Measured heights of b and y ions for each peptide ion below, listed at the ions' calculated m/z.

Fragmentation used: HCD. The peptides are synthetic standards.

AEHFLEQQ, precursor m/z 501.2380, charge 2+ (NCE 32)
{"mz": 338.146, "int": 9999} b3
{"mz": 485.214, "int": 9901} b4
{"mz": 147.076, "int": 8598} y1
{"mz": 598.298, "int": 6401} b5
{"mz": 727.341, "int": 5097} b6
{"mz": 855.400, "int": 1200} b7
{"mz": 364.174, "int": 500} b6++
{"mz": 275.135, "int": 400} y2
{"mz": 201.087, "int": 200} b2

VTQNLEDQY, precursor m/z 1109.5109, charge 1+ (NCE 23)
{"mz": 928.437, "int": 9999} b8
{"mz": 685.352, "int": 7201} b6
{"mz": 800.378, "int": 7201} b7
{"mz": 556.309, "int": 7099} b5
{"mz": 781.336, "int": 2900} y6
{"mz": 909.395, "int": 2600} y7
{"mz": 443.225, "int": 1999} b4
{"mz": 554.209, "int": 600} y4
{"mz": 1010.443, "int": 600} y8
{"mz": 310.140, "int": 400} y2
{"mz": 329.182, "int": 400} b3
{"mz": 425.167, "int": 300} y3

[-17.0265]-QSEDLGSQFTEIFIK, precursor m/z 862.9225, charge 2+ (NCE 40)
{"mz": 443.141, "int": 9999} b4
{"mz": 407.265, "int": 5000} y3
{"mz": 147.113, "int": 4499} y1
{"mz": 199.071, "int": 3999} b2
{"mz": 328.114, "int": 3899} b3
{"mz": 260.197, "int": 3000} y2
{"mz": 520.349, "int": 2500} y4
{"mz": 613.246, "int": 1700} b6
{"mz": 1169.620, "int": 1600} y10
{"mz": 897.508, "int": 1500} y7
{"mz": 556.225, "int": 1300} b5
{"mz": 750.440, "int": 1300} y6
{"mz": 649.392, "int": 900} y5
{"mz": 1112.599, "int": 500} y9

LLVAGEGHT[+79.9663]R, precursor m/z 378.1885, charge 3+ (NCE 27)
{"mz": 404.161, "int": 9999} y7++
{"mz": 736.277, "int": 9101} y6
{"mz": 807.315, "int": 8500} y7
{"mz": 227.175, "int": 7597} b2
{"mz": 368.642, "int": 5800} y6++
{"mz": 550.213, "int": 4299} y4
{"mz": 453.695, "int": 3501} y8++
{"mz": 175.119, "int": 3200} y1
{"mz": 275.610, "int": 1200} y4++
{"mz": 679.256, "int": 800} y5
{"mz": 326.244, "int": 500} b3
{"mz": 906.383, "int": 500} y8
{"mz": 510.237, "int": 400} y9++
{"mz": 340.132, "int": 300} y5++
{"mz": 493.192, "int": 300} y3

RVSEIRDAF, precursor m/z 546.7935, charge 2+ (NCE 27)
{"mz": 428.735, "int": 9999} b7++
{"mz": 472.251, "int": 5800} b4
{"mz": 621.336, "int": 5800} y5
{"mz": 464.254, "int": 2600} b8++
{"mz": 371.222, "int": 1999} b6++
{"mz": 936.479, "int": 1800} y8
{"mz": 166.086, "int": 1700} y1
{"mz": 585.336, "int": 900} b5
{"mz": 837.410, "int": 900} y7
{"mz": 237.123, "int": 500} y2
{"mz": 508.251, "int": 300} y4
{"mz": 256.177, "int": 200} b2
{"mz": 343.209, "int": 200} b3

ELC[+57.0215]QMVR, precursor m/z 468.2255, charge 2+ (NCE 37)
{"mz": 693.317, "int": 9999} y5
{"mz": 175.119, "int": 9301} y1
{"mz": 533.286, "int": 7402} y4
{"mz": 405.228, "int": 6201} y3
{"mz": 274.187, "int": 3300} y2
{"mz": 806.401, "int": 400} y6

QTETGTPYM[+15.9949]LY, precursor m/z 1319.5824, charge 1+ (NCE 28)
{"mz": 702.317, "int": 9999} y5
{"mz": 442.201, "int": 1200} y3
{"mz": 860.386, "int": 1000} y7
{"mz": 803.364, "int": 800} y6
{"mz": 1138.509, "int": 700} b10
{"mz": 961.434, "int": 600} y8
{"mz": 618.273, "int": 400} b6
{"mz": 878.389, "int": 400} b8
{"mz": 1025.424, "int": 300} b9
{"mz": 1090.476, "int": 300} y9
{"mz": 605.264, "int": 200} y4
{"mz": 359.156, "int": 100} b3

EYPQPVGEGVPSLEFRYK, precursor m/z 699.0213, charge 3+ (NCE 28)
{"mz": 789.420, "int": 9999} y14++
{"mz": 1039.557, "int": 2800} y8
{"mz": 520.282, "int": 2700} y8++
{"mz": 901.975, "int": 2300} y16++
{"mz": 691.359, "int": 1000} y12++
{"mz": 293.113, "int": 700} b2
{"mz": 613.346, "int": 400} y4
{"mz": 742.388, "int": 400} y5
{"mz": 740.893, "int": 300} y13++
{"mz": 942.504, "int": 300} y7
{"mz": 598.327, "int": 200} y10++
{"mz": 853.449, "int": 200} y15++
{"mz": 855.472, "int": 200} y6
{"mz": 1195.647, "int": 200} y10
{"mz": 1381.711, "int": 200} y12